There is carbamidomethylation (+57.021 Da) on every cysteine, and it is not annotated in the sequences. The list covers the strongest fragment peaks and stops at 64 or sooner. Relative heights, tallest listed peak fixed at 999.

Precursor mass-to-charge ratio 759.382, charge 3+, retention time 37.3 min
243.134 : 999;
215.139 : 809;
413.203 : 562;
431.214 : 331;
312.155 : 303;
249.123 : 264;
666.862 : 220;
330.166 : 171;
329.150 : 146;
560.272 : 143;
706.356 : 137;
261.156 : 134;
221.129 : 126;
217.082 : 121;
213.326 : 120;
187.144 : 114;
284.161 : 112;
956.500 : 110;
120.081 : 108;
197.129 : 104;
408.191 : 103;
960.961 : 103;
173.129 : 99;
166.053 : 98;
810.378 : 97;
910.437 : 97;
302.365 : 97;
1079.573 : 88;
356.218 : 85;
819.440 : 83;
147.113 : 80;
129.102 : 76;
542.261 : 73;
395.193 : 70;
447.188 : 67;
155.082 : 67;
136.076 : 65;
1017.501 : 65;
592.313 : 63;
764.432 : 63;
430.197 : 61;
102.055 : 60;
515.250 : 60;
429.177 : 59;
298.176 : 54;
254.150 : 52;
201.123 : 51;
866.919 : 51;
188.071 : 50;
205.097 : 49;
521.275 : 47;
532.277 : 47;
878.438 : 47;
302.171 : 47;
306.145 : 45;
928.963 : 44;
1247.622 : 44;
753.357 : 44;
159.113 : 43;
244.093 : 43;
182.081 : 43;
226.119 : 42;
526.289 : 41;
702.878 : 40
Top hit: LEITSLNEEYQHLNALM(+15.99)NK, probability 99%
PTMs: oxidation on M17
Molecular formula: C98H158N26O34S
Monoisotopic mass: 2275.1154 Da
Bonds covered: 15 of 18
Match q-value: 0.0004
Peak identities:
147.113  y1
261.156  y2
408.191  y3
521.275  y4
592.313  y5
706.356  y6
819.440  y7
956.500  y8
1247.622  y10
753.357  y12++
810.378  y13++
866.919  y14++
910.437  y15++
960.961  y16++
1017.501  y17++
243.134  b2
356.218  b3
878.438  b15++
129.102  y1-H2O
928.963  y16-CH4SO++
526.289  b5-H2O
215.139  a2
173.129  internal SL-CO
201.123  internal SL
244.093  internal NE
284.161  internal ITS-H2O
302.171  internal ITS
431.214  internal EITS
102.055  immonium E
136.076  immonium Y

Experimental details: Organism: Legionella pneumophila. Digestion: trypsin. Instrument: Q Exactive; fragmentation: HCD.